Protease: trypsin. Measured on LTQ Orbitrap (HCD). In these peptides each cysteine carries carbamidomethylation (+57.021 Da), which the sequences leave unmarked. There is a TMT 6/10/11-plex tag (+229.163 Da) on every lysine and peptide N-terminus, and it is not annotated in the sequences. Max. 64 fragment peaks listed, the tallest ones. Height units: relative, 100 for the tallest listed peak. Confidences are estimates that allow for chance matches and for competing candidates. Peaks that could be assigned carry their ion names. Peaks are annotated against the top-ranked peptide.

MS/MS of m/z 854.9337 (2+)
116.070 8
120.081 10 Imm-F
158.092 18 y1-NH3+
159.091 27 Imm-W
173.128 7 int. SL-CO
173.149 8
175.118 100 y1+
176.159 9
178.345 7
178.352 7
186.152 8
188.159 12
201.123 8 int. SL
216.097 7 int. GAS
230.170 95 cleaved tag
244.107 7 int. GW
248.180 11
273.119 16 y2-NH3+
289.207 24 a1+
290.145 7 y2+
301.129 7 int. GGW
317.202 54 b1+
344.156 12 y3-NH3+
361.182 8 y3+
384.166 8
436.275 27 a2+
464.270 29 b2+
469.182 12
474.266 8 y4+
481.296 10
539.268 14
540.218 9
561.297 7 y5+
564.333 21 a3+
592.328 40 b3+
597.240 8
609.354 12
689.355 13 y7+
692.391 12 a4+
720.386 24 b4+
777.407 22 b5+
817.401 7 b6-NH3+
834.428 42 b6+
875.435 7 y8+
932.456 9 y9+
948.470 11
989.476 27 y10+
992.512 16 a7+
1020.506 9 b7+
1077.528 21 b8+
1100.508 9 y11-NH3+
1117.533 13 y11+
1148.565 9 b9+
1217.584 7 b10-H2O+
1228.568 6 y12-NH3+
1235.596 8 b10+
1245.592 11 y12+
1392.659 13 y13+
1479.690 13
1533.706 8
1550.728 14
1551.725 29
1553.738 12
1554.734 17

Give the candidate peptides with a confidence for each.
SFQQGGWGASLADR (almost certain)

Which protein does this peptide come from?
Isoamyl acetate-hydrolyzing esterase 1 homolog (IAH1, Q2TAA2, Homo sapiens), residues 29 to 42.

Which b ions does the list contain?
b1, b2, b3, b4, b5, b6, b7, b8, b9 and b10.

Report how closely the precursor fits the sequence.
Error -0.2 ppm vs. calculated m/z 854.9339.